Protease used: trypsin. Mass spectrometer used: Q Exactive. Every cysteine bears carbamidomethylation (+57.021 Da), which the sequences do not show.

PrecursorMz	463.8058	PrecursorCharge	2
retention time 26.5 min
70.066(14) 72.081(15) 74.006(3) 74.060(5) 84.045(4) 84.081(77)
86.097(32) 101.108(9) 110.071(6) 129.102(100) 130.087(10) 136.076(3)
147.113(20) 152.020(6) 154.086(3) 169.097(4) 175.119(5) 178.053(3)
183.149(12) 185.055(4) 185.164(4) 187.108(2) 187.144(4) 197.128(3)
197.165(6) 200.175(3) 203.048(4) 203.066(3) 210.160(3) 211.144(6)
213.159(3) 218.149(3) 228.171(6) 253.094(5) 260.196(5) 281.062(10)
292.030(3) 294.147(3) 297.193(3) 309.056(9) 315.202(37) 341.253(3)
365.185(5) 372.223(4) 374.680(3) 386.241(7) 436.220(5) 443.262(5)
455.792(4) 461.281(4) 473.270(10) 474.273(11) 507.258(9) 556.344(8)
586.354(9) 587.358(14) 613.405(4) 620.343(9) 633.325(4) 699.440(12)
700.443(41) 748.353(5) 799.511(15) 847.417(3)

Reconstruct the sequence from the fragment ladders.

The neutral mass calculated from the precursor m/z 463.8058 and charge 2+ is 925.597 Da.

y ladder (C-terminus first), start = water + proton (19.018):
y1 147.113: +128.095 = K
y2 218.149: +71.036 = A
y3 315.202: +97.053 = P
y4 386.241: +71.039 = A
y5 473.270: +87.029 = S
y6 586.354: +113.084 = L/I
y7 699.440: +113.086 = L/I
End of the y ladder to MH+: 227.16 = a gap that could be K + V

The b ladder begins at 1.007 (a proton) and is read from the N-terminus:
b2 228.171: +227.164 = a gap that could be K + V
b3 341.253: +113.082 = L/I

What the steps support is [227.164]LLSAPAK; they leave the rest open. L is written for L/I.

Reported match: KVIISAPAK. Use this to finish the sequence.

227.164: KV, 227.163 by calculation
The whole peptide comes to 925.596 Da, against 925.597 measured.

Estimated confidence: 99%
Assigned peaks: [(129.102, "y1-H2O"), (84.081, "K-NH3 immonium"), (315.202, "y3"), (86.097, "L/I immonium"), (147.113, "y1"), (72.081, "V immonium"), (70.066, "P immonium"), (699.440, "y7"), (473.270, "y5"), (130.087, "y1-NH3"), (586.354, "y6"), (101.108, "a1"), (386.241, "y4"), (211.144, "b2-NH3"), (228.171, "b2"), (218.149, "y2"), (297.193, "y3-H2O"), (341.253, "b3"), (210.160, "b2-H2O"), (200.175, "a2")]